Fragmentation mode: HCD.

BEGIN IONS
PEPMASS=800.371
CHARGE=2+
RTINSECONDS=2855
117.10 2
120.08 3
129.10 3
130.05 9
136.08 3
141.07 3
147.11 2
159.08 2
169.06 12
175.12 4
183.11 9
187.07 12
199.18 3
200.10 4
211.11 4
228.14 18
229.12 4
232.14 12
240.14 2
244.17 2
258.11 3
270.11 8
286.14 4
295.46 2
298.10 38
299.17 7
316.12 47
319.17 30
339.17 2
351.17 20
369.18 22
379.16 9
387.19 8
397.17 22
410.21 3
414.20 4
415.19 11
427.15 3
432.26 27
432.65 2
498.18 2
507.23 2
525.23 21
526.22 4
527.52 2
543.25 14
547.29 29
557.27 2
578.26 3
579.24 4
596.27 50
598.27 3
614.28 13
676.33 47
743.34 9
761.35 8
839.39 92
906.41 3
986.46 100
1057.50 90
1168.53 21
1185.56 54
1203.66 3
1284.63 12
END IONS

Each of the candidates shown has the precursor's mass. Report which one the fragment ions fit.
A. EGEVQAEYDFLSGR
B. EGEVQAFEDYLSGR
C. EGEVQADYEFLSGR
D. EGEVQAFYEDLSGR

Answer: D (EGEVQAFYEDLSGR).

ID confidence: 0.99
What each peak is: y1 (175.12); y2 (232.14); y3 (319.17); y4 (432.26); y5 (547.29); y6 (676.33); y7 (839.39); y8 (986.46); y9 (1057.50); y10 (1185.56); y11 (1284.63); b2 (187.07); b3 (316.12); b4 (415.19); b5 (543.25); b6 (614.28); b7 (761.35); y10-NH3 (1168.53); b2-H2O (169.06); b3-H2O (298.10); b4-H2O (397.17); b5-H2O (525.23); b5-NH3 (526.22); b6-H2O (596.27); b7-H2O (743.34); a2 (159.08); a4 (387.19); internal-QA (200.10); internal-EV-H2O (211.11); internal-VQ (228.14); internal-EV (229.12); internal-GEV (286.14); internal-VQA (299.17); internal-GEVQ (414.20); imm F (120.08); imm Y (136.08)